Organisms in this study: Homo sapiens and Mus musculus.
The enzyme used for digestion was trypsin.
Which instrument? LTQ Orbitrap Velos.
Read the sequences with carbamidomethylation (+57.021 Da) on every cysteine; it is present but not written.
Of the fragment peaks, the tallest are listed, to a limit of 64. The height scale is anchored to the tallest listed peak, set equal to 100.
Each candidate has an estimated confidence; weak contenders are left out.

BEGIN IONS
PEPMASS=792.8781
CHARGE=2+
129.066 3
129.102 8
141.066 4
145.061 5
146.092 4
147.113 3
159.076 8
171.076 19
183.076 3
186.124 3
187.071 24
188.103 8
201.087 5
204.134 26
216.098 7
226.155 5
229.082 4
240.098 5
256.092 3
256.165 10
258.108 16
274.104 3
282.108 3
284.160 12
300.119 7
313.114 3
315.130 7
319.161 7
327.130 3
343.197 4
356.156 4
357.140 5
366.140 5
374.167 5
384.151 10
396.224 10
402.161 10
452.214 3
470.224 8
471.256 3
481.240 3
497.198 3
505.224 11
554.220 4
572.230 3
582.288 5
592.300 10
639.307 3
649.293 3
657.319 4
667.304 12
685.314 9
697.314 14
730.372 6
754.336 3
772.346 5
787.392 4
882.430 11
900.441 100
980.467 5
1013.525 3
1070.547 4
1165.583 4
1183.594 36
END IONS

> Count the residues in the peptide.
It contains 17 residues.

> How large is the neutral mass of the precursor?
1583.742 Da, obtained as 2 × (m/z − 1.00728).

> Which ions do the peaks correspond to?
147.113 → y1 +K
204.134 → y2 +G
319.161 → y3 +D
505.224 → y5 +GE
730.372 → y7 +PK
787.392 → y8 +G
900.441 → y9 +P[+15.9949]
1013.525 → y10 +I
1070.547 → y11 +G
1183.594 → y12 +P[+15.9949]
592.300 → y12 2+
187.071 → b2 +GE
258.108 → b3 +A
315.130 → b4 +G
402.161 → b5 +S
572.230 → b7 +P[+15.9949]G
685.314 → b8 +I
129.102 → y1-H2O
186.124 → y2-H2O
882.430 → y9-H2O
1165.583 → y12-H2O
240.098 → b3-H2O
384.151 → b5-H2O
497.198 → b6-H2O
554.220 → b7-H2O
667.304 → b8-H2O
159.076 → a2
374.167 → a5
657.319 → a8
129.066 → internal-AG
145.061 → internal-GS
171.076 → internal-P[+15.9949]G
183.076 → internal-EA-H2O
201.087 → internal-EA
216.098 → internal-AGS
226.155 → internal-PK
284.160 → internal-P[+15.9949]GI
396.224 → internal-P[+15.9949]GPK
582.288 → internal-P[+15.9949]GPKGE

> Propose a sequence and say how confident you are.
1) GEAGSP[+15.9949]GIP[+15.9949]GPKGEDGK (fairly high)

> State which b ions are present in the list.
b2, b3, b4, b5, b7 and b8.